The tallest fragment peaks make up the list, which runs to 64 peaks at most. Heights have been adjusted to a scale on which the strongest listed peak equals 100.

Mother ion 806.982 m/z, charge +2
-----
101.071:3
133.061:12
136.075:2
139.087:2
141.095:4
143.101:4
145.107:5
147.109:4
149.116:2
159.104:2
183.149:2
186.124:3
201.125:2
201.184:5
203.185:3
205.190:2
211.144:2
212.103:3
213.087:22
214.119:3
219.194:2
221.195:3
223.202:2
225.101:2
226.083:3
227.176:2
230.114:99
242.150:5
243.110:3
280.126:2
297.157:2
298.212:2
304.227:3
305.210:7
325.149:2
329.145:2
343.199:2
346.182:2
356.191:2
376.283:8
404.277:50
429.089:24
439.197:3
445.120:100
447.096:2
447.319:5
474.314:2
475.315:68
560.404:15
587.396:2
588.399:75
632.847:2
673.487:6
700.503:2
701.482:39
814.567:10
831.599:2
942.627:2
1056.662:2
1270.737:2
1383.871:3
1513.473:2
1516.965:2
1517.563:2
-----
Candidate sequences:
1. [iTRAQ8plex]-VALILQNVDLPN | 0.99
Modified residues: an iTRAQ 8-plex tag on the N-terminus | Backbone bonds with an ion: 10 of 11 | Source protein: 1,4-alpha-glucan branching enzyme (Gbe1, A0A0G2JTB2) | Residues: 716-727 | Precursor neutral mass: 1611.949 Da | Residues the ladder does not order: V8-D9
Fragment matches: 133.061 y1, 230.114 y2, 343.199 y3, 404.277 b1, 475.315 b2, 588.399 b3, 701.482 b4, 814.567 b5, 942.627 b6, 1056.662 b7, 1270.737 b9, 1383.871 b10, 212.103 y2-H2O, 213.087 y2-NH3, 376.283 a1, 447.319 a2, 560.404 a3, 673.487 a4, 183.149 internal LP-CO, 186.124 internal NV-CO, 211.144 internal LP, 214.119 internal NV, 227.176 internal LI, 242.150 internal LQ, 243.110 internal QN, 298.212 internal ALI, 329.145 internal NVD, 356.191 internal LQN, 101.071 imm(Q), 305.210 whole tag

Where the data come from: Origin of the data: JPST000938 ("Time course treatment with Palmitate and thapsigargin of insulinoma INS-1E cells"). Source organism: Rattus rattus. Recorded for this sample: material: INS-1E insulinoma cells; strain: INS-1E. Proteolytic enzyme: trypsin. Mass spectrometer: LTQ Orbitrap Velos. Fragmentation method: HCD.